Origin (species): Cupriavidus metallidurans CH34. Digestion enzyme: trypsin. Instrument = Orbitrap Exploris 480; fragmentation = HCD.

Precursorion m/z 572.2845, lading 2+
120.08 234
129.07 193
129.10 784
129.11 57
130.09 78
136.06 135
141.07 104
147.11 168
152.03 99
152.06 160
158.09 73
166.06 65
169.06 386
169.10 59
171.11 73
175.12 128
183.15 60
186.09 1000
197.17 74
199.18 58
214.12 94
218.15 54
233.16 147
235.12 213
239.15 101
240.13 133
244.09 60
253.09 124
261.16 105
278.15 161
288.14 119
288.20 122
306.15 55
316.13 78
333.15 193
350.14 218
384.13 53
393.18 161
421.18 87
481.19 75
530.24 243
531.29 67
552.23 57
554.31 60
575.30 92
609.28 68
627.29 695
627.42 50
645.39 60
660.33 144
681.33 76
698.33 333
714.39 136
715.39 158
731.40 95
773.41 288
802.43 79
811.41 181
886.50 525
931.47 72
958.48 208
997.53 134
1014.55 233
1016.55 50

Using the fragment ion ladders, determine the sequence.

The neutral mass is 1142.554 Da for the 2+ precursor at m/z 572.2845.

Reading the y ions from the C-terminus, with water plus a proton (19.018) as the start:
y1 147.11: +128.09 = K
y2 278.15: +131.04 = M
y3 393.18: +115.03 = D
y4 530.24: +137.06 = H
y5 627.29: +97.05 = P
y6 698.33: +71.04 = A
y7 811.41: +113.08 = L/I
y8 958.48: +147.07 = F
Intact peptide (MH+) less the final y ion: 185.08 = a gap (could be A + N, or G + Q, in either order)

b ladder from the N-terminus, baseline proton = 1.007:
b2 186.09: +185.08 = a gap (could be A + N, or G + Q, in either order)
b3 333.15: +147.06 = F

So far the sequence reads [185.08 Da]FLAPHDMK, with masses in place of the unread parts. L is written for L/I.

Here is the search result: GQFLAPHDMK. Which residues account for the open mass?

185.08 = GQ (calculated 185.080)
Whole peptide: calculated 1142.554 Da, measured 1142.554.

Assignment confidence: very strong, 99%
Peak annotations:
186.09	b2
129.10	y1-H2O
627.29	y5
169.06	b2-NH3
698.33	y6
530.24	y4
120.08	Imm-F
350.14	internal PHD
235.12	internal PH
958.48	y8
333.15	b3
811.41	y7
147.11	y1
393.18	y3
278.15	y2
233.16	internal FL-CO
253.09	internal HD
261.16	internal FL
421.18	internal APHD
316.13	b3-NH3
130.09	y1-NH3
158.09	a2
609.28	y5-H2O
169.10	internal AP
306.15	internal APH
384.13	internal HDM
Probable co-eluting peptide: VNEAGVIEDAK [z=2] - b2 214.12, y2 218.15, y5 575.30, y7 731.40, y8 802.43, y9 931.47